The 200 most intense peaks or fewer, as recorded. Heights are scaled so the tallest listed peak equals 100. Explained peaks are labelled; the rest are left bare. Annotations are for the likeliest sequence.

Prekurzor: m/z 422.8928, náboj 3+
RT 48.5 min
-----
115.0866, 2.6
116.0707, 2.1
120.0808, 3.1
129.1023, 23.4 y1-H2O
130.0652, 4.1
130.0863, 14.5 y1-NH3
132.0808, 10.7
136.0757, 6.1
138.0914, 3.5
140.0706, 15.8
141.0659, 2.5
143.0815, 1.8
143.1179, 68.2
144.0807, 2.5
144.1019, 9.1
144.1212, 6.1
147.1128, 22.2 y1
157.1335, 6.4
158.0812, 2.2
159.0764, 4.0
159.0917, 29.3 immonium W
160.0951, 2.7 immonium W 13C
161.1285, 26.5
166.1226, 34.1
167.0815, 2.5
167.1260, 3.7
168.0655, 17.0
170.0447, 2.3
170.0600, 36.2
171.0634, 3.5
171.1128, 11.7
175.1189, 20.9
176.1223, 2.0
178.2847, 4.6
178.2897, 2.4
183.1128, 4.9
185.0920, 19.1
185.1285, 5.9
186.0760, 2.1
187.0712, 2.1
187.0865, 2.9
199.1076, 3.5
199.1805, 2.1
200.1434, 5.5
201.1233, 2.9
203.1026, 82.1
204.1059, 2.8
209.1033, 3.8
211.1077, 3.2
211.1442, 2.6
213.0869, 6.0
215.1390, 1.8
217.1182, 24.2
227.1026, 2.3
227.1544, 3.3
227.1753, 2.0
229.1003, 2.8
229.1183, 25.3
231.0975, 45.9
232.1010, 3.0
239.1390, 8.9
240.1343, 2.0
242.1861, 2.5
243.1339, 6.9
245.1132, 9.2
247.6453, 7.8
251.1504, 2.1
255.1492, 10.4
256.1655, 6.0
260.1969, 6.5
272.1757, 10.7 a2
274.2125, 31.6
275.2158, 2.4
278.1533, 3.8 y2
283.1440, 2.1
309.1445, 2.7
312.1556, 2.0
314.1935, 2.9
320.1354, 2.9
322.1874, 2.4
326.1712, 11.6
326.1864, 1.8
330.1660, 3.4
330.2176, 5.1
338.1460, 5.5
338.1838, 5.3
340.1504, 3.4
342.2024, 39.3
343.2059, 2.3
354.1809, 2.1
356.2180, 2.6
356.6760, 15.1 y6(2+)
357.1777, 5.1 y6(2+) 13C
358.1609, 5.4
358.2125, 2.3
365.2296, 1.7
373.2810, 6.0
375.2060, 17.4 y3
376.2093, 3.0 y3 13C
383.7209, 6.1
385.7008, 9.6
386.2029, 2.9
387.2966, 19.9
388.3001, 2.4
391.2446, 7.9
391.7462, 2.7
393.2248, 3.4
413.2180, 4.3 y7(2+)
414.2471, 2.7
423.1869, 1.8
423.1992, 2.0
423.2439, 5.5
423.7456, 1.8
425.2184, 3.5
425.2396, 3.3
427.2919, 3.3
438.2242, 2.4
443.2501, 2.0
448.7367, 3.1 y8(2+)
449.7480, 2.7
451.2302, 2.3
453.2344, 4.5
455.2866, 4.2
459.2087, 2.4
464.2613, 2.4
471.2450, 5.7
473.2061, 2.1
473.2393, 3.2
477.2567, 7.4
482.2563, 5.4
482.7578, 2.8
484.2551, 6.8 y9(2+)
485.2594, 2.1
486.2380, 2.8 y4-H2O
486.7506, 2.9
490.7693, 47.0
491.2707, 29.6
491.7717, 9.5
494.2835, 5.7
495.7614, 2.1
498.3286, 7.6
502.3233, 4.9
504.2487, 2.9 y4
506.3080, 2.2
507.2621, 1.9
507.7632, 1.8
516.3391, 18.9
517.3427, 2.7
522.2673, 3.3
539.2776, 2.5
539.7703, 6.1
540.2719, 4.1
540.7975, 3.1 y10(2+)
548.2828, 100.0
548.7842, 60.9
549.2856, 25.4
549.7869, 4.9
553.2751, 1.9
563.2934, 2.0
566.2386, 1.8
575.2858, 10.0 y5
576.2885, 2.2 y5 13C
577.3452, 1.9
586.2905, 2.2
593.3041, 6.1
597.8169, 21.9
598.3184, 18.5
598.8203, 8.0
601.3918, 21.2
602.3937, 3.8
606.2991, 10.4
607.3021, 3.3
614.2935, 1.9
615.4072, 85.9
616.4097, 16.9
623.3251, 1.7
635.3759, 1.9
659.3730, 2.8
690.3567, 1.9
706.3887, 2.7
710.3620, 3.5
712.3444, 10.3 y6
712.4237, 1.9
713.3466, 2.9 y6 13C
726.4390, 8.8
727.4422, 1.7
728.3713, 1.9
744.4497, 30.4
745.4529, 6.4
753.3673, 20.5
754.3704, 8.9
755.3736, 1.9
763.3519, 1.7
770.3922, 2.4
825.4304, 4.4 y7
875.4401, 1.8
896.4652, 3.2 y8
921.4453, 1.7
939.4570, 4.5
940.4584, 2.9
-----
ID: WLAAIHAEPMK (0.90)
Molecular formula: C59H91N15O14S; Mass error: -2.0 ppm; Backbone bonds with an ion: 10 of 10; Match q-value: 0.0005; Taxon: Escherichia coli; Order not shown by the fragments: none

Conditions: Derived from Escherichia coli. Enzyme used for proteolysis: trypsin. Acquisition instrument: Orbitrap Fusion Lumos.